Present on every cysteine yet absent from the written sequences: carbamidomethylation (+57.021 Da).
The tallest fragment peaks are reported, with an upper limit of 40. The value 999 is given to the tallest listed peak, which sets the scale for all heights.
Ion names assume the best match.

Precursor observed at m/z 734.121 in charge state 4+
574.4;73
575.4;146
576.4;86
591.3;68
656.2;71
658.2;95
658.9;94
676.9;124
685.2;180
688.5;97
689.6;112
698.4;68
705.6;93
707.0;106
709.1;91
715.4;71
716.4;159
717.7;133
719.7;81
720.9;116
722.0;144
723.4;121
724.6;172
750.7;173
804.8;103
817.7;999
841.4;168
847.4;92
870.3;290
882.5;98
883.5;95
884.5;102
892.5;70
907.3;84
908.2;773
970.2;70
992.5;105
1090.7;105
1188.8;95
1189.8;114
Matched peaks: -
Sequences that fit: unidentified
Precursor neutral mass: 2932.455 Da

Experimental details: The biological source of the sample is Mus musculus. Sample conditions: strain: 4T1; material: extracellular vesicles; treatment: vehicle (cremophor); time: 72 h; medium: EV-depleted medium with 5% FBS. Spectra from LTQ Orbitrap Elite. Fragments were measured at unit resolution, so match them within 0.5 m/z.